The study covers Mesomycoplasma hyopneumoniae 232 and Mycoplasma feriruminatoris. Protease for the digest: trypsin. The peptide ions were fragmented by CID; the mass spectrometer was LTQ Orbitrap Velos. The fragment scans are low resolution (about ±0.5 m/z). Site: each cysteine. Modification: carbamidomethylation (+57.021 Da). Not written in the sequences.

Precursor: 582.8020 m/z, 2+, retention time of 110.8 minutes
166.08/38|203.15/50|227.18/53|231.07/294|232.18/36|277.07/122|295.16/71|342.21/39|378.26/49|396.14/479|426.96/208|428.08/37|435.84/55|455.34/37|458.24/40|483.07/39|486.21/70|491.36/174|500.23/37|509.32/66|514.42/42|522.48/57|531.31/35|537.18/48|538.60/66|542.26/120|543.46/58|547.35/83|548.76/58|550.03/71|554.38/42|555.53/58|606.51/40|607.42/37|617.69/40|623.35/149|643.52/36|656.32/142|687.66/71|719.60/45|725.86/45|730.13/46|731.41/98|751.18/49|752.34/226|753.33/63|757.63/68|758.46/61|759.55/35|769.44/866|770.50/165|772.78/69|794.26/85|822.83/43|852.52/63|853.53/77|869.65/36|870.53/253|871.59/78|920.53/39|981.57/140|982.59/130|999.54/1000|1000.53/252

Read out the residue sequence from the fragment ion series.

Precursor record: m/z 582.8020 | charge 2+ | neutral mass 1163.589 Da.

y fragments, read from the C-terminus, starting with one water and one proton (19.018):
y1 166.08: +147.06 = F
y2 295.16: +129.08 = E
y3 396.14: +100.98 = T
y4 509.32: +113.18 = L/I
y5 623.35: +114.03 = N
y6 752.34: +128.99 = E
From the end of the y ladder to the whole peptide (MH+): 412.26 = an unresolved gap

b fragments, read from the N-terminus, starting with one proton (1.007):
b2 227.18: +226.17 = possibly E + P, or L/I + L/I
b4 542.26: +315.08 = possibly E + W
b5 656.32: +114.06 = N
b6 769.44: +113.12 = L/I
b7 870.53: +101.09 = T
b8 999.54: +129.01 = E
Difference between MH+ less water and the last b ion: 147.05 = F

From b 227.18, y 752.34 and the neutral mass: 186.08 = W

These singly charged ions give only part of the sequence: [226.17]WENLTEF. Mass does not tell L from I, so L stands for either.

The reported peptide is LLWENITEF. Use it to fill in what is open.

- LL: calculated 226.168, observed 226.17
Total: 1163.586 Da calculated, 1163.589 Da from the precursor.

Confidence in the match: confident
Annotation: 999.54 b8+, 769.44 b6+, 396.14 y3+, 870.53 b7+, 1000.53 b8+ M+1, 752.34 y6+, 491.36 y4-H2O+, 770.50 b6+ M+1, 623.35 y5+, 656.32 b5+, 981.57 b8-H2O+, 277.07 y2-H2O+, 542.26 b4+, 871.59 b7+ M+1, 853.53 b7-NH3+, 295.16 y2+, 509.32 y4+, 852.52 b7-H2O+, 753.33 y6+ M+1, 543.46 b4+ M+1, 227.18 b2+, 378.26 y3-H2O+, 166.08 y1+